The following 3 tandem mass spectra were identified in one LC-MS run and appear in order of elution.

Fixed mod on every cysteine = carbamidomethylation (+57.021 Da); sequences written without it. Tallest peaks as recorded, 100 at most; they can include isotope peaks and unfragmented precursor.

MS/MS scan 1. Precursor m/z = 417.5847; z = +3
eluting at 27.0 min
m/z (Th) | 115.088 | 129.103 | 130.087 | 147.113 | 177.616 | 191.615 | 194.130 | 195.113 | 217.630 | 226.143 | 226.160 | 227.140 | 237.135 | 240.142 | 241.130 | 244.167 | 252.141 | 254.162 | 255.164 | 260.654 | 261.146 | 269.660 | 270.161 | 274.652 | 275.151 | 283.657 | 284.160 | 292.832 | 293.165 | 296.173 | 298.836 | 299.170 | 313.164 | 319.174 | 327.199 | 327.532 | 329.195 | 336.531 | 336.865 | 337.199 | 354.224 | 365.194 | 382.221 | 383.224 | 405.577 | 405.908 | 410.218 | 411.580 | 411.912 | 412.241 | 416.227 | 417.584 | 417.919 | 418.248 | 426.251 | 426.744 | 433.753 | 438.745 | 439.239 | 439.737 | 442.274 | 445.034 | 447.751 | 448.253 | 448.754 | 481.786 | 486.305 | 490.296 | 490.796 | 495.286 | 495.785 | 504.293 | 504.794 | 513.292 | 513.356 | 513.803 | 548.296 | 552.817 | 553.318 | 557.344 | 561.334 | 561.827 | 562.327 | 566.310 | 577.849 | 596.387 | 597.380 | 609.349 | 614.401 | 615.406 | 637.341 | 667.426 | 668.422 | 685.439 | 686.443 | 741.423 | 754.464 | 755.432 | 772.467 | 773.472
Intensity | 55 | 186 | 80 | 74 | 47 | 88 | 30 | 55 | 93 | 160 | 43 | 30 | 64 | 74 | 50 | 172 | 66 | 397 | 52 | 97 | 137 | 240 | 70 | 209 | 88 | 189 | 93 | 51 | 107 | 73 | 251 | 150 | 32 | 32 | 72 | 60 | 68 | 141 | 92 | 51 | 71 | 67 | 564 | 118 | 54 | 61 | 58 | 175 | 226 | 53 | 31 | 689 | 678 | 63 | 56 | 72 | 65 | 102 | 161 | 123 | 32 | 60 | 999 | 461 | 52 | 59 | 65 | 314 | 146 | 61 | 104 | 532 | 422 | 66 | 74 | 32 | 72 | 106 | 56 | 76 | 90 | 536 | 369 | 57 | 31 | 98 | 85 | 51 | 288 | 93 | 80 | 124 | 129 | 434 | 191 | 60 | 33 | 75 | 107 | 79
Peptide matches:
1) PRQPSATRLPK, probability 99%
Peak annotations:
147.113 → y1
244.167 → y2
513.356 → y4
614.401 → y5
685.439 → y6
772.467 → y7
254.162 → b2
382.221 → b3
191.615 → b3^2
240.142 → b4^2
566.310 → b5
283.657 → b5^2
637.341 → b6
319.174 → b6^2
447.751 → b8^2
504.293 → b9^2
552.817 → b10^2
129.103 → y1-H2O
130.087 → y1-NH3
227.140 → y2-NH3
596.387 → y5-H2O
597.380 → y5-NH3
667.426 → y6-H2O
754.464 → y7-H2O
490.296 → y9-H2O^2
237.135 → b2-NH3
365.194 → b3-NH3
548.296 → b5-H2O
274.652 → b5-H2O^2
438.745 → b8-H2O^2
439.239 → b8-NH3^2
495.286 → b9-H2O^2
495.785 → b9-NH3^2
354.224 → a3
609.349 → a6
411.580 → p-H2O^3
411.912 → p-NH3^3
417.584 → p^3
329.195 → internal ATR
416.227 → internal SATR
255.164 → b2+i
275.151 → b5-H2O^2+i
284.160 → b5^2+i
383.224 → b3+i
417.919 → p^3+i
439.737 → b8-NH3^2+i
448.253 → b8^2+i
448.754 → b8^2+2i
490.796 → y9-H2O^2+i
504.794 → b9^2+i
553.318 → b10^2+i
615.406 → y5+i
686.443 → y6+i
773.472 → y7+i

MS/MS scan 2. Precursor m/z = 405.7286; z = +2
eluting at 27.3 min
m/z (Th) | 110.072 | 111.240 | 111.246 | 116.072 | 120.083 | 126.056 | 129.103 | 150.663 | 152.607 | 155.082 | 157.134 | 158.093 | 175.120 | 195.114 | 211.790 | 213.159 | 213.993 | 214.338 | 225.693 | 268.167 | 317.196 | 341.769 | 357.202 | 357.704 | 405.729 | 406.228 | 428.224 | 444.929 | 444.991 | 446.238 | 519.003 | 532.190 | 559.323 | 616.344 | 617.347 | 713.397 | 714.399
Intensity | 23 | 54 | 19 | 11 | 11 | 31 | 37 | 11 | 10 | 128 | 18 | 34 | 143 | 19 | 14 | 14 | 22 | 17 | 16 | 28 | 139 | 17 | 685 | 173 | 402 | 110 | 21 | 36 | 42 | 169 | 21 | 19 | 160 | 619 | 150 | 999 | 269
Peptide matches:
1) PPGLEAAR, probability 99%
Peak annotations:
175.120 → y1
317.196 → y3
446.238 → y4
559.323 → y5
616.344 → y6
713.397 → y7
357.202 → y7^2
195.114 → b2
158.093 → y1-NH3
428.224 → y4-H2O
405.729 → p^2
155.082 → internal PG
268.167 → internal PGL
357.704 → y7^2+i
406.228 → p^2+i
617.347 → y6+i
714.399 → y7+i

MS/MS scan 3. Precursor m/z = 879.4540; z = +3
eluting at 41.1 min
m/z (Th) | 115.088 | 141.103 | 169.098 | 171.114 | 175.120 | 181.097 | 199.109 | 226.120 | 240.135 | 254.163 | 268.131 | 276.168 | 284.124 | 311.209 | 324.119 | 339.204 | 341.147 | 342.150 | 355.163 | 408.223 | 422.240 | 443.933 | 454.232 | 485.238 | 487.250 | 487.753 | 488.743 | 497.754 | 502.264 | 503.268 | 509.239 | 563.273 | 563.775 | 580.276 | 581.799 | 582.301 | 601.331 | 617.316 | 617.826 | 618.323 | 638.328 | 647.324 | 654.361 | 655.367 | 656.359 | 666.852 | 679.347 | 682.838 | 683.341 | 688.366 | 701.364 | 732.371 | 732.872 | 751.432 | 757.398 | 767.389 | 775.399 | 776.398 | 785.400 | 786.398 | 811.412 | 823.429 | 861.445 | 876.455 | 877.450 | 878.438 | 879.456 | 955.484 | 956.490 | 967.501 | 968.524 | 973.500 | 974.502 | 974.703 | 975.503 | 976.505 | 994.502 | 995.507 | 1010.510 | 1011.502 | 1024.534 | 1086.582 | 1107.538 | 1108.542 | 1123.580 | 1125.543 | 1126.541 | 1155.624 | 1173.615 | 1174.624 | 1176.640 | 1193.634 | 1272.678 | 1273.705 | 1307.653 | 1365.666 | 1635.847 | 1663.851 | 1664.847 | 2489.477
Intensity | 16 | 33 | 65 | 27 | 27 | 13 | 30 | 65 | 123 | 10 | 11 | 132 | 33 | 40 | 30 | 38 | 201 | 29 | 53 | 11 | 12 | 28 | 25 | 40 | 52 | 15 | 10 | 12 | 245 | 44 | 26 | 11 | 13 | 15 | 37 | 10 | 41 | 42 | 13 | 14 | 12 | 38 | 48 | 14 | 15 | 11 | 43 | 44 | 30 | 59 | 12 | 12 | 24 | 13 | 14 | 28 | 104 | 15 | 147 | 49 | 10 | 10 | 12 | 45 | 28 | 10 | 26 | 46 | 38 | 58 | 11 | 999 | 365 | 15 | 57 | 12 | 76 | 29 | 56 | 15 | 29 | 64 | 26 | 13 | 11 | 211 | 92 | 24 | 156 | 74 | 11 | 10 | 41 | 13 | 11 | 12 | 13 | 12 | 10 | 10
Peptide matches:
1) [Carbamyl]-GQRLASEPQDPAAVSLPTSSVPETR, probability 99%
Peak annotations:
175.120 → y1
276.168 → y2
502.264 → y4
601.331 → y5
688.366 → y6
775.399 → y7
876.455 → y8
973.500 → y9
487.250 → y9^2
1086.582 → y10
1173.615 → y11
1272.678 → y12
656.359 → b6
785.400 → b7
1010.510 → b9
1125.543 → b10
563.273 → b10^2
647.324 → b12^2
682.838 → b13^2
732.371 → b14^2
1663.851 → b16
485.238 → y4-NH3
757.398 → y7-H2O
955.484 → y9-H2O
1155.624 → y11-H2O
767.389 → b7-H2O
1107.538 → b10-H2O
823.429 → b16-H2O^2
1635.847 → a16
879.456 → p^3
141.103 → internal PA-CO
169.098 → internal PA
171.114 → internal AV
181.097 → internal PT-H2O
199.109 → internal PT
226.120 → internal PQ
240.135 → internal PAA
284.124 → internal DPA
339.204 → internal PAAV
341.147 → internal PQD
355.163 → internal EPQ
509.239 → internal PQDPA
580.276 → internal PQDPAA
342.150 → internal PQD+i
487.753 → y9^2+i
503.268 → y4+i
563.775 → b10^2+i
683.341 → b13^2+i
776.398 → y7+i
786.398 → b7+i
877.450 → y8+i
956.490 → y9-H2O+i
974.502 → y9+i
975.503 → y9+2i
976.505 → y9+3i
1108.542 → b10-H2O+i
1126.541 → b10+i
1174.624 → y11+i
1664.847 → b16+i

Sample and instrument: The origin of the sample is Homo sapiens. Acquired with HCD fragmentation.